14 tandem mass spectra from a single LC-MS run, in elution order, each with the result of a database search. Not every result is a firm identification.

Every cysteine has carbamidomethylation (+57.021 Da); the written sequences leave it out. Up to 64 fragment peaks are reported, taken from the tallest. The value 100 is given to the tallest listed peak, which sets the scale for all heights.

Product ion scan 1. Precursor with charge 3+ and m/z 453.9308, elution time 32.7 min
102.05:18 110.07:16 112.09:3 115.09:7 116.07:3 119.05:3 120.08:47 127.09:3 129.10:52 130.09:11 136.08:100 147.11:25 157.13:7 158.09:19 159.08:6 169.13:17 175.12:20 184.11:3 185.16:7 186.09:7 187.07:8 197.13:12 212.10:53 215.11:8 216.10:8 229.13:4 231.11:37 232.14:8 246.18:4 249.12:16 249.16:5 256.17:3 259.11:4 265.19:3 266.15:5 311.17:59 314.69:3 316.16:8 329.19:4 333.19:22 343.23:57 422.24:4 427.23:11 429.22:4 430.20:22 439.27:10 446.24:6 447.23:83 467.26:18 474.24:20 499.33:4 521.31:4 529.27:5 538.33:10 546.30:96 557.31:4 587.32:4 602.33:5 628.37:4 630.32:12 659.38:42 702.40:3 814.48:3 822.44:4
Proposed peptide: VKPNVYIVNTGR (98%)
Precursor error: +2.6 ppm
Source protein: Glycerate dehydrogenase (hprA, S5ZVB5)
Measured neutral mass: 1358.771 Da
Annotation: {"immonium R-NH3": 112.09, "immonium Y": 136.08, "y1-NH3": 158.09, "TG internal": 159.08, "y1": 175.12, "PN-CO internal": 184.11, "PN internal": 212.10, "y2-NH3": 215.11, "NT internal": 216.10, "y2": 232.14, "PNV internal": 311.17, "y3-NH3": 316.16, "y3": 333.19, "b4-NH3": 422.24, "y4-H2O": 429.22, "y4-NH3": 430.20, "b4": 439.27, "y4": 447.23, "PNVY internal": 474.24, "b5-NH3": 521.31, "y5-NH3": 529.27, "b5": 538.33, "y5": 546.30, "PNVYI internal": 587.32, "y6": 659.38, "b7": 814.48, "y7": 822.44}

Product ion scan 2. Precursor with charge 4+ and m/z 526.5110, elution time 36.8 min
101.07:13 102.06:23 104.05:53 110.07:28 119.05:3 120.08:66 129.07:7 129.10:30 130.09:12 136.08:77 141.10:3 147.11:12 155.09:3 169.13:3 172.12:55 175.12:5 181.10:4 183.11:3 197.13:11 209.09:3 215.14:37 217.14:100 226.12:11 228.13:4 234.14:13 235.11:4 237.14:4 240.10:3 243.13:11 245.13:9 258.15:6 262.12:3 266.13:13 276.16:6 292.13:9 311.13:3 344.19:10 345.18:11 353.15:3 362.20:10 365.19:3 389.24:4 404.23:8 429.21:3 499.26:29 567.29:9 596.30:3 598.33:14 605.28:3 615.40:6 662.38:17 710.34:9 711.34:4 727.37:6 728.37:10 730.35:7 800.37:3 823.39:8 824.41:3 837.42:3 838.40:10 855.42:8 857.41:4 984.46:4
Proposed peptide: MIELNKENFEQEVHQSK (99%)
Precursor error: +2.2 ppm
Source protein: Thioredoxin (trxA, S5ZZK6)
Measured neutral mass: 2102.015 Da
Annotation: {"immonium Q": 101.07, "immonium E": 102.06, "immonium M": 104.05, "immonium H": 110.07, "immonium F": 120.08, "y1-H2O": 129.10, "y1-NH3": 130.09, "y1": 147.11, "a2": 217.14, "LN internal": 228.13, "y2": 234.14, "VH internal": 237.14, "y6^3+": 243.13, "b2": 245.13, "KE internal": 258.15, "NF internal": 262.12, "HQ internal": 266.13, "y3-H2O": 344.19, "y3-NH3": 345.18, "HQS internal": 353.15, "y3": 362.20, "VHQ internal": 365.19, "y4": 499.26, "y5": 598.33, "y6-NH3": 710.34, "y6": 727.37, "y13-NH3^2+": 800.37, "y7-H2O": 837.42, "y7-NH3": 838.40, "y7": 855.42, "y8": 984.46}

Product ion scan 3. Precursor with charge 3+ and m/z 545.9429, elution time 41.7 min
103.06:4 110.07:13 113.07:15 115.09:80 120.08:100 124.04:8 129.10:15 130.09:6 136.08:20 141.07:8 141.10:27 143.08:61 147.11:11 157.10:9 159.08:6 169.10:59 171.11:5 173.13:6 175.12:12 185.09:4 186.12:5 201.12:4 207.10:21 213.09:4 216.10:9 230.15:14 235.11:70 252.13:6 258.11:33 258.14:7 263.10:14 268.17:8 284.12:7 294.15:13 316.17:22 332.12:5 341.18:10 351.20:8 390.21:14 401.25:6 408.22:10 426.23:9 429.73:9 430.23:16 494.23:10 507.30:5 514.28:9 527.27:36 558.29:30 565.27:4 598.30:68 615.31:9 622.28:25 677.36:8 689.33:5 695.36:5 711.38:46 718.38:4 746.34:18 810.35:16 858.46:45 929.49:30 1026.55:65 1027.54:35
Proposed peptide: VGTPAVTSLGMGAAEM(+15.99)K (90%)
Precursor error: +3.7 ppm
Source protein: Serine hydroxymethyltransferase (glyA, S6A353)
Measured neutral mass: 1634.807 Da
Annotation: {"a2": 129.10, "y1-NH3": 130.09, "y1": 147.11, "b2": 157.10, "a3": 230.15, "b3": 258.14, "y2": 294.15, "b5-H2O": 408.22, "b5": 426.23, "y4-CH4SO": 430.23, "y4": 494.23, "b6-H2O": 507.30, "y6-CH4SO": 558.29, "y5": 565.27, "y6": 622.28, "y7-CH4SO": 689.33, "b8-H2O": 695.36, "y8-CH4SO": 746.34, "y8": 810.35}

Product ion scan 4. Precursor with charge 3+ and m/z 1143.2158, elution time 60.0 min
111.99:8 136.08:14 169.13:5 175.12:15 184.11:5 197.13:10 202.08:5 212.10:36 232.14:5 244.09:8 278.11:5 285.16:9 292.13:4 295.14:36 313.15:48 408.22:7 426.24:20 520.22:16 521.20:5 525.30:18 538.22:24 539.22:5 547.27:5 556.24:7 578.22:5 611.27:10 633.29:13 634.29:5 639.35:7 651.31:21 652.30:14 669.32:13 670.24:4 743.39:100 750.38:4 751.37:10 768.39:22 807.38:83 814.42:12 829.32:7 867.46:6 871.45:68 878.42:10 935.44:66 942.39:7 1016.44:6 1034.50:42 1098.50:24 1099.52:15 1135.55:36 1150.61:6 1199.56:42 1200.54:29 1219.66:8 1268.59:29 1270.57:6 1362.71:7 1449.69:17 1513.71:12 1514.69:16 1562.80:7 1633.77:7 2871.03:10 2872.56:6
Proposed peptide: ENPNTIVVAGGDNYQGTAISNLTYGAPVSAM(+15.99)MR (50%) or ENPNTIVVAGGDNYQGTAISNLTYGAPVSAMM(+15.99)R (40%)
Positional isomers that this scan does not fully resolve.
Source protein: 5'-nucleotidase (TPE_0395, S6A2R0)
Measured neutral mass: 3426.626 Da
Annotation for the first candidate: {"immonium Y": 136.08, "PV-CO internal": 169.13, "y1": 175.12, "NP-CO internal": 184.11, "PV internal": 197.13, "SN internal": 202.08, "NP internal": 212.10, "b2": 244.09, "NY internal": 278.11, "VAGG internal": 285.16, "YQ internal": 292.13, "a3": 313.15, "PNTI internal": 426.24, "PNTIV internal": 525.30, "b5-H2O": 538.22, "y5-CH4SO": 547.27, "b5": 556.24, "y5": 611.27, "b6-H2O": 651.31, "b6": 669.32, "y7-CH4SO": 743.39, "b7-H2O": 750.38, "b7-NH3": 751.37, "b7": 768.39, "y7": 807.38, "b8": 867.46, "y9-CH4SO": 871.45, "y8": 878.42, "y9": 935.44, "y10": 1098.50, "y11-CH4SO": 1135.55, "y11": 1199.56, "y14": 1513.71, "y15-CH4SO": 1562.80}

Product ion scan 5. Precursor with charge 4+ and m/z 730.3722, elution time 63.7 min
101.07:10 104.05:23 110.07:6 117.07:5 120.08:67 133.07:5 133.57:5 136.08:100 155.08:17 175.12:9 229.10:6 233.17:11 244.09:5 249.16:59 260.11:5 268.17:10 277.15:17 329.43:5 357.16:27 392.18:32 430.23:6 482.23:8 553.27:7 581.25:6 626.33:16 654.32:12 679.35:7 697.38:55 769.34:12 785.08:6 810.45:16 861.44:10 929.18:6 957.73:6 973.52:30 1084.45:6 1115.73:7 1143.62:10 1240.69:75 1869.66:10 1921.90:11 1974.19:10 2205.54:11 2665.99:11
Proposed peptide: YIDVPMQLGMVTSNEPGLYIAGSHGIR (90%)
Precursor error: +4.5 ppm
Source protein: Peptidase, M24 (TPE_1651, S6A0D7)
Measured neutral mass: 2917.460 Da
Annotation: {"immonium Q": 101.07, "immonium M": 104.05, "immonium H": 110.07, "immonium Y": 136.08, "PG internal": 155.08, "y1": 175.12, "PM internal": 229.10, "NE internal": 244.09, "a2": 249.16, "MQ internal": 260.11, "PGL internal": 268.17, "b2": 277.15, "PMQ internal": 357.16, "b3": 392.18, "y6": 626.33, "y7": 697.38, "y8": 810.45, "y9": 973.52, "y11": 1143.62, "y12": 1240.69}

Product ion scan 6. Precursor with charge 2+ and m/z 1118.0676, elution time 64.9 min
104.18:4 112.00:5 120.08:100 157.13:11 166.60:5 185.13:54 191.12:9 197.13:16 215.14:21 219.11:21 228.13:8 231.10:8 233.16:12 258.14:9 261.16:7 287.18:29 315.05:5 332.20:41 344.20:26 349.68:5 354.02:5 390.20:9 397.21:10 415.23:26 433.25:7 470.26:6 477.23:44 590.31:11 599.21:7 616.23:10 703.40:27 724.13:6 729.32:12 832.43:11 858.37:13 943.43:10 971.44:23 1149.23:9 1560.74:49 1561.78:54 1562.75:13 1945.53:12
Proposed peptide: IAFLTEPESGMNLELISNEK (85%)
Precursor error: +3.0 ppm
Source protein: Glyoxalase (TPE_1416, S6A3W5)
Measured neutral mass: 2234.121 Da
Annotation: {"immonium F": 120.08, "a2": 157.13, "b2": 185.13, "AF-CO internal": 191.12, "LT-H2O internal": 197.13, "LT internal": 215.14, "AF internal": 219.11, "NL internal": 228.13, "TE internal": 231.10, "FL-CO internal": 233.16, "y2-H2O": 258.14, "FL internal": 261.16, "b3": 332.20, "y3": 390.20, "NLEL internal": 470.26, "y4": 477.23, "y5": 590.31, "y6": 703.40, "y7": 832.43, "y14": 1560.74}

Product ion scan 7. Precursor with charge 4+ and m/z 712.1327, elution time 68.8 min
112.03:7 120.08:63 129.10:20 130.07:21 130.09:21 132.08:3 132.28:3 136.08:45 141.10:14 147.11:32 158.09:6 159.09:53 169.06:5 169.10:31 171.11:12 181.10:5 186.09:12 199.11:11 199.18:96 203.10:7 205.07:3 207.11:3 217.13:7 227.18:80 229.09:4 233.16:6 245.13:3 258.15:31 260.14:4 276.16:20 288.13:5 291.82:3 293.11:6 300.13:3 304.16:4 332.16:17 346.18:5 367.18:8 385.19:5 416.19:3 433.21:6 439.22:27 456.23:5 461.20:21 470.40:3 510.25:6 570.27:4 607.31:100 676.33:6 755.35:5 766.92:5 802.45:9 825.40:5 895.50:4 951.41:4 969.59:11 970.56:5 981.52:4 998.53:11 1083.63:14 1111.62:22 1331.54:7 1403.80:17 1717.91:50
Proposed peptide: ILFPTWANNANAEIRPGFLIPAYEK (90%)
Precursor error: +1.9 ppm
Source protein: Flagellar filament outer layer protein (flaA, S6A3W7)
Measured neutral mass: 2844.502 Da
Annotation: {"immonium F": 120.08, "y1-H2O": 129.10, "y1-NH3": 130.09, "immonium Y": 136.08, "PA-CO internal": 141.10, "y1": 147.11, "AN-CO internal": 158.09, "immonium W": 159.09, "PA internal": 169.10, "PT-CO internal": 171.11, "PT-H2O internal": 181.10, "AN internal": 186.09, "PT internal": 199.11, "a2": 199.18, "FP-CO internal": 217.13, "b2": 227.18, "NN internal": 229.09, "FP internal": 245.13, "y2-H2O": 258.15, "y2": 276.16, "TW internal": 288.13, "YE internal": 293.11, "ANN internal": 300.13, "y5^2+": 304.16, "PAY internal": 332.16, "FPT internal": 346.18, "PTW-H2O internal": 367.18, "PTW internal": 385.19, "y3": 439.22, "PTWA internal": 456.23, "PAYE internal": 461.20, "y4": 510.25, "PTWAN internal": 570.27, "y5": 607.31, "y13^2+": 766.92, "y14^2+": 802.45, "y12": 1403.80, "y15": 1717.91}

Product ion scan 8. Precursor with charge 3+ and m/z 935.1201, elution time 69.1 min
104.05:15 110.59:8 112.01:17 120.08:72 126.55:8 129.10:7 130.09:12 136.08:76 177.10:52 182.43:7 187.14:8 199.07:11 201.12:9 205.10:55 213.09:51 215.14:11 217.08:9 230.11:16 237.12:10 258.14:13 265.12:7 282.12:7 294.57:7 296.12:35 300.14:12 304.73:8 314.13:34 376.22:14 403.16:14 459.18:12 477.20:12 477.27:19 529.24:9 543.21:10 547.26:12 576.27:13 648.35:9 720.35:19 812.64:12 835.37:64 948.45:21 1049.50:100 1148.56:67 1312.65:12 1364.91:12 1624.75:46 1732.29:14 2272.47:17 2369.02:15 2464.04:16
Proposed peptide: GFESISAAVSMVPDTYVTLDNETTQK (90%)
Precursor error: +4.1 ppm
Source protein: Probable transcriptional regulatory protein TPE_1811 (TPE_1811, S5ZVG9)
Measured neutral mass: 2802.338 Da
Annotation: {"immonium M": 104.05, "immonium F": 120.08, "y1-H2O": 129.10, "y1-NH3": 130.09, "immonium Y": 136.08, "a2": 177.10, "TL-CO internal": 187.14, "ES-H2O internal": 199.07, "SI internal": 201.12, "b2": 205.10, "PD internal": 213.09, "TL internal": 215.14, "ES internal": 217.08, "TQ internal": 230.11, "TY-CO internal": 237.12, "y2-NH3": 258.14, "TY internal": 265.12, "PDT-H2O internal": 296.12, "PDT internal": 314.13, "y3": 376.22, "b4-H2O": 403.16, "y4": 477.27, "PDTYV internal": 576.27, "y6": 720.35, "y7": 835.37, "y8": 948.45, "y9": 1049.50, "y10": 1148.56, "y14": 1624.75}

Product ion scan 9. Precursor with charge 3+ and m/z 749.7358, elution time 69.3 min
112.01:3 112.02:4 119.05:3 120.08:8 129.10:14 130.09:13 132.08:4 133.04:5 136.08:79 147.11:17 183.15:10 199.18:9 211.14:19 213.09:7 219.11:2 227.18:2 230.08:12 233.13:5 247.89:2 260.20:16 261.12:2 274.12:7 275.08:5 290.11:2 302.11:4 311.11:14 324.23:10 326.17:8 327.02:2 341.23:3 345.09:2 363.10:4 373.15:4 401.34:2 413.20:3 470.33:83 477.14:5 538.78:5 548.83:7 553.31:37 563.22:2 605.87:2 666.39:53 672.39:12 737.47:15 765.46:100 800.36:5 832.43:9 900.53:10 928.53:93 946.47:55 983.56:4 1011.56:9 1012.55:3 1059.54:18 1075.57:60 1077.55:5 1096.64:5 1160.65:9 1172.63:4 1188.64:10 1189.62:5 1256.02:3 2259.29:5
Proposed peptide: AIRPDIVYM(+15.99)LINCSDPLLK (99%)
Precursor error: +2.3 ppm
Source protein: Oligopeptide ABC transporter substrate-bindingprotein (TPE_2092, S6A4N0)
Measured neutral mass: 2246.186 Da
Annotation: {"y1-H2O": 129.10, "y1-NH3": 130.09, "immonium C(cam)": 133.04, "immonium Y": 136.08, "y1": 147.11, "PL-CO internal": 183.15, "LI-CO internal": 199.18, "PL internal": 211.14, "PD internal": 213.09, "LI internal": 227.18, "M(+15.99)L-CO internal": 233.13, "y2": 260.20, "M(+15.99)L internal": 261.12, "NC internal": 275.08, "YM(+15.99) internal": 311.11, "PLL internal": 324.23, "PDI internal": 326.17, "b3": 341.23, "CSD-H2O internal": 345.09, "CSD internal": 363.10, "SDPL internal": 413.20, "y4": 470.33, "NCSD internal": 477.14, "b5": 553.31, "b6": 666.39, "y6": 672.39, "a7": 737.47, "b7": 765.46, "y7": 832.43, "a8": 900.53, "b8": 928.53, "y8": 946.47, "b9-CH4SO": 1011.56, "y9": 1059.54, "b9": 1075.57, "a10": 1160.65, "y10": 1172.63, "b10": 1188.64}

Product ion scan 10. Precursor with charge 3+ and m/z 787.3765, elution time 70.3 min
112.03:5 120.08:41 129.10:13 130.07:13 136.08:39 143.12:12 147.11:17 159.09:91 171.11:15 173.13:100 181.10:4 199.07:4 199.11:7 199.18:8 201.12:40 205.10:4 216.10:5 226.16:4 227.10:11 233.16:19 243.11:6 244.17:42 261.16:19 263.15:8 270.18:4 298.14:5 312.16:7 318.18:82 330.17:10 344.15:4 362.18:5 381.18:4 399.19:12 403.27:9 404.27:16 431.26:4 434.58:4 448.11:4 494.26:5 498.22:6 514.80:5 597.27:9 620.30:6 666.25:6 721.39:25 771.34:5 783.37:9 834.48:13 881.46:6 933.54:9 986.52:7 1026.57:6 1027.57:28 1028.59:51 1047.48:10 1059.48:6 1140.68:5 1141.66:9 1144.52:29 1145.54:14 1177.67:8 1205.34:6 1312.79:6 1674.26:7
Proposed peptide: SIESLLDGTNWPTYYSASMPK (90%)
Precursor error: +1.5 ppm
Source protein: Hemin-binding protein B (hbpB, S5ZS42)
Measured neutral mass: 2359.108 Da
Annotation: {"y1-H2O": 129.10, "immonium Y": 136.08, "y1": 147.11, "immonium W": 159.09, "PT-CO internal": 171.11, "a2": 173.13, "PT-H2O internal": 181.10, "PT internal": 199.11, "b2": 201.12, "TN internal": 216.10, "y2-H2O": 226.16, "y2": 244.17, "b3-H2O": 312.16, "b3": 330.17, "b4-H2O": 399.19, "y6": 620.30, "y7": 783.37, "y9": 1047.48, "y10": 1144.52}

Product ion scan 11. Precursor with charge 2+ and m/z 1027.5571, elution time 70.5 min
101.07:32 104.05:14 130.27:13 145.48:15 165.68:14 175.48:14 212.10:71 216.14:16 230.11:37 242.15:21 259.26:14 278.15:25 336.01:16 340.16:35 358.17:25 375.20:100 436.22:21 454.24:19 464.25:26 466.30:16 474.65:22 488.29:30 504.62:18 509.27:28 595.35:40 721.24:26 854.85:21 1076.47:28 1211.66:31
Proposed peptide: AGTQLMLQEPLAALELPMK (90%)
Precursor error: +2.2 ppm
Source protein: Putative exported beta-lactamase protein (TPE_2035, S6A8V9)
Measured neutral mass: 2053.100 Da
Annotation: {"a2": 101.07, "immonium M": 104.05, "b3-H2O": 212.10, "b3": 230.11, "QL internal": 242.15, "y2": 278.15, "b4-H2O": 340.16, "b4": 358.17, "y3": 375.20, "PLAAL internal": 466.30, "y4": 488.29, "PLAALE internal": 595.35, "y11": 1211.66}

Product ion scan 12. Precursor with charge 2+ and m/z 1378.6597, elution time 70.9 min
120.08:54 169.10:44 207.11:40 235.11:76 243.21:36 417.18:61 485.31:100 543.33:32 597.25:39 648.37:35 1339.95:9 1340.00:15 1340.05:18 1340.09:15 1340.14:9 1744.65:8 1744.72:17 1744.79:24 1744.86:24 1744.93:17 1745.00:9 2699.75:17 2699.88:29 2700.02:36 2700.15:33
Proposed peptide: SFLTFAESEPPEGTDVWSAGYPALGK (60%)
Measured neutral mass: 2755.305 Da
Annotation: {"immonium F": 120.08, "PA internal": 169.10, "a2": 207.11, "b2": 235.11, "y5": 485.31, "PPEGTD internal": 597.25, "y6": 648.37, "y17": 1744.86}

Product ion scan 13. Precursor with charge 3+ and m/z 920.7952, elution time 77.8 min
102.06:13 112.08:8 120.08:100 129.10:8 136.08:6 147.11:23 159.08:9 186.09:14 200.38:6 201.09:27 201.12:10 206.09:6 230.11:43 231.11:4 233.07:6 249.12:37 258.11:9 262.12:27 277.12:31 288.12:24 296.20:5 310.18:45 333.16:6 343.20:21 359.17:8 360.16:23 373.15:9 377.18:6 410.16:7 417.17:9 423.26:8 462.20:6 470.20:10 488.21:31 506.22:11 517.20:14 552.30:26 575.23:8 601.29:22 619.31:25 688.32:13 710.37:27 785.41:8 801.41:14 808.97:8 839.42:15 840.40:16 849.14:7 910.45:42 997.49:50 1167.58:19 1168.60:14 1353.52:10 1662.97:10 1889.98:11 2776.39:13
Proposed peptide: EFTQILSIAEFNAEGLSAESAEIYK (99%)
Precursor error: +3.5 ppm
Source protein: Thioredoxin domain-containing protein (TPE_2389, S6A1R6)
Measured neutral mass: 2759.364 Da
Annotation: {"a1": 102.06, "immonium F": 120.08, "y1-H2O": 129.10, "immonium Y": 136.08, "y1": 147.11, "SA internal": 159.08, "NA internal": 186.09, "AE internal": 201.09, "LS internal": 201.12, "TQ internal": 230.11, "a2": 249.12, "AEG internal": 258.11, "FN internal": 262.12, "b2": 277.12, "SAE internal": 288.12, "y2": 310.18, "FNA internal": 333.16, "TQI internal": 343.20, "FTQ-H2O internal": 359.17, "b3-H2O": 360.16, "FTQ internal": 377.18, "ESAE internal": 417.17, "y3": 423.26, "AEFN internal": 462.20, "b4-H2O": 488.21, "b4": 506.22, "y4": 552.30, "b5": 619.31, "y6": 710.37, "b7-H2O": 801.41, "y7": 839.42, "y8": 910.45, "y9": 997.49, "y11": 1167.58}

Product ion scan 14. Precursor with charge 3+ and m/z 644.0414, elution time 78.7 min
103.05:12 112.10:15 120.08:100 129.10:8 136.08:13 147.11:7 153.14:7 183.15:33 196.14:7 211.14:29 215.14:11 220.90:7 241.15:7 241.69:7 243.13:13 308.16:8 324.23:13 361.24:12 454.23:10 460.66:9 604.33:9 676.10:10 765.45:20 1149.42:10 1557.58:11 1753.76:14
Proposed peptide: LENPIPILFQAGYLTLK (90%)
Precursor error: +2.5 ppm
Measured neutral mass: 1929.102 Da
Annotation: {"immonium F": 120.08, "y1-H2O": 129.10, "immonium Y": 136.08, "y1": 147.11, "PI-CO internal": 183.15, "PI internal": 211.14, "a2": 215.14, "b2": 243.13, "IPI internal": 324.23, "y3": 361.24, "b4": 454.23, "y7": 765.45}

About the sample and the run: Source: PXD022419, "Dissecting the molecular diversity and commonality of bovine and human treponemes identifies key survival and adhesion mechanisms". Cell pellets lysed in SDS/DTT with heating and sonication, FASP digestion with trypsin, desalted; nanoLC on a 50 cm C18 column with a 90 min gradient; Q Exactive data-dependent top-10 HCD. Conditions of this sample: organism: Treponema pedis; material: cell pellet. The proteins were cleaved with trypsin. Spectra from Q Exactive.